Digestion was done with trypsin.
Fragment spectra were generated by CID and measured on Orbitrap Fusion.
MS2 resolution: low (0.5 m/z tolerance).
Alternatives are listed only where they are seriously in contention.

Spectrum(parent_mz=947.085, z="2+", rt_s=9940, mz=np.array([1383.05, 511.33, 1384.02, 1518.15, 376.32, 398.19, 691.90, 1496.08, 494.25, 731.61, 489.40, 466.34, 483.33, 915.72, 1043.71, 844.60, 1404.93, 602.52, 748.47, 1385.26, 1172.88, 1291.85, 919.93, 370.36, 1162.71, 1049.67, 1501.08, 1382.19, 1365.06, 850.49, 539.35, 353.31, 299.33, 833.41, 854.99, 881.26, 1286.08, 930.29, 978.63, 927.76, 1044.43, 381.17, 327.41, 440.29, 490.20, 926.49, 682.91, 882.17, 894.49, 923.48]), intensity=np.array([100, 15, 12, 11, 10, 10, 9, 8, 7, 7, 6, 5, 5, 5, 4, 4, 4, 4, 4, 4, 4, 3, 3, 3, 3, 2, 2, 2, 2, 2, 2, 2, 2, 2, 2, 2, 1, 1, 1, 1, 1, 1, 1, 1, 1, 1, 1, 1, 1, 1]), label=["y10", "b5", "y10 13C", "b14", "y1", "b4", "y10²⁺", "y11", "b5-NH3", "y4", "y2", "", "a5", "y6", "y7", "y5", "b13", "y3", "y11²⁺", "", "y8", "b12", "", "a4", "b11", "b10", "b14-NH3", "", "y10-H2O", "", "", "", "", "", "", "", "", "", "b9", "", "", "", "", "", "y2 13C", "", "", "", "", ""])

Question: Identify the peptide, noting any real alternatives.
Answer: LANVIPLEQAIELLK(tmt)
Confidence: 99%

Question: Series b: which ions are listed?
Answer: b4, b5, b9, b10, b11, b12, b13 and b14.